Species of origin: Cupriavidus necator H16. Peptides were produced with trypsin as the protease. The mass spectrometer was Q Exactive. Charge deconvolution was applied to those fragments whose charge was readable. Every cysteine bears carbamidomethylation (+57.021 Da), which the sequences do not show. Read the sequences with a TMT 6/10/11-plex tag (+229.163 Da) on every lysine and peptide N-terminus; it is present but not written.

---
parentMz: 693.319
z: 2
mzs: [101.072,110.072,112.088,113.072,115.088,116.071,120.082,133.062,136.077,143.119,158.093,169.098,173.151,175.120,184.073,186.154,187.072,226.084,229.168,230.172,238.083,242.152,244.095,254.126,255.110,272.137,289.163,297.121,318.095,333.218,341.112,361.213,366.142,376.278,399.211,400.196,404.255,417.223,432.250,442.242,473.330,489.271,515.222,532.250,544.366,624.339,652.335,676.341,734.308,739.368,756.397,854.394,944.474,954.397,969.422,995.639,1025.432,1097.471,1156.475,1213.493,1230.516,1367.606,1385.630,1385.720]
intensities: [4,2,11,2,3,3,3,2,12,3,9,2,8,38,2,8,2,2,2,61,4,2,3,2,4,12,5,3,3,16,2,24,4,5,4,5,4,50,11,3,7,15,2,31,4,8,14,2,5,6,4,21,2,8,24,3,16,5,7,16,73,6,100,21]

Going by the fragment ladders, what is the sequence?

The precursor appears at m/z 693.319 with charge 2+; its neutral mass is 1384.623 Da.

y series | from C-terminus | start H2O + H+ (19.018):
y1 175.120: +156.102 = R
y2 289.163: +114.043 = N
y3 417.223: +128.060 = Q
y4 532.250: +115.027 = D
y6 734.308: +202.058 = a gap that could be A + M, or D + S
y8 954.397: +220.089 = a gap that could be G + Y
y9 1025.432: +71.035 = A
The whole peptide (MH+) lies 360.20 above the last y ion, matching M with the terminal +229.16

The b series is read from the N-terminus and starts from a proton (1.007):
b1 361.213: +360.206 = M with the terminal +229.16
b2 432.250: +71.037 = A
b3 489.271: +57.021 = G
b4 652.335: +163.064 = Y
b5 739.368: +87.033 = S
b6 854.394: +115.026 = D
b7 969.422: +115.028 = D
Last b ion to MH+ minus water: 398.20 = a gap that this step does not resolve

The peptide in the match is MAGYSDDQNR, at 1384.624 Da by calculation.

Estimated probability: 99%
Peak annotations: 101.072 (Imm-Q), 112.088 (Imm-R-NH3), 136.077 (Imm-Y), 158.093 (y1-NH3), 175.120 (y1), 230.172 (intact tag), 244.095 (internal DQ), 272.137 (y2-NH3), 289.163 (y2), 318.095 (internal SDD), 333.218 (a1), 361.213 (b1), 399.211 (y3-H2O), 400.196 (y3-NH3), 404.255 (a2), 417.223 (y3), 432.250 (b2), 489.271 (b3), 515.222 (y4-NH3), 532.250 (y4), 624.339 (a4), 652.335 (b4), 734.308 (y6), 739.368 (b5), 854.394 (b6), 954.397 (y8), 969.422 (b7), 1025.432 (y9), 1385.630 (parent)